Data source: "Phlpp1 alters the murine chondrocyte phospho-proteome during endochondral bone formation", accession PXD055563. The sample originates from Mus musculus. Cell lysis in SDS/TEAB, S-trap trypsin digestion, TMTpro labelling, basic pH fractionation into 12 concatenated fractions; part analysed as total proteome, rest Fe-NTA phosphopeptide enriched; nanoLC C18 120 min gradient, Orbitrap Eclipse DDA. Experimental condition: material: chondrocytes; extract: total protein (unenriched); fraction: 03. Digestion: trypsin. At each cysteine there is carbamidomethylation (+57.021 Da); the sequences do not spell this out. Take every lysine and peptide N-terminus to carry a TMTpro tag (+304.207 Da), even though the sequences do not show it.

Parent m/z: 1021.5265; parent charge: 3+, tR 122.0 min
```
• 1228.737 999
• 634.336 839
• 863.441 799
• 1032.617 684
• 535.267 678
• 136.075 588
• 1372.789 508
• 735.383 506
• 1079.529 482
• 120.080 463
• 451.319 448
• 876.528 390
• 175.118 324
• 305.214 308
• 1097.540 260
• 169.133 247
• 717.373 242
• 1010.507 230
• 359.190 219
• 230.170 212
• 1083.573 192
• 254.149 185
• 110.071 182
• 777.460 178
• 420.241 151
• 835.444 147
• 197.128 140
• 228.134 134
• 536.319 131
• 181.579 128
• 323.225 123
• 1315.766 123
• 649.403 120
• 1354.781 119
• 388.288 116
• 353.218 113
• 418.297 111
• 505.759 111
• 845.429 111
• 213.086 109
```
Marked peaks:
120.080	immonium F
136.075	immonium Y
169.133	internal PV-CO
175.118	y1+
197.128	internal PV
228.134	internal VQ
254.149	internal PVG
305.214	intact tag
353.218	internal PVGV
420.241	b1+
535.267	b2+
536.319	y4+
634.336	b3+
649.403	y5+
717.373	b4-H2O+
735.383	b4+
777.460	y6+
835.444	a5+
845.429	b5-H2O+
863.441	b5+
876.528	y7+
1010.507	b6+
1032.617	y9+
1079.529	b7-H2O+
1097.540	b7+
1228.737	y11+
1315.766	y12+
1354.781	y13-H2O+
1372.789	y13+
Proposed peptides:
#1 DDVTQFSYVDSEGSPVGVVQLTFLR [99%]
Mods: only the fixed ones | Theoretical neutral mass: 3061.5569 Da | Precursor error: +0.3 ppm | Backbone bonds with an ion: 16 of 24 | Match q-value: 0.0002 | Species: Mus musculus | Order not shown by the fragments: Y8-E12, P15-V16, G17-V18, T22-L24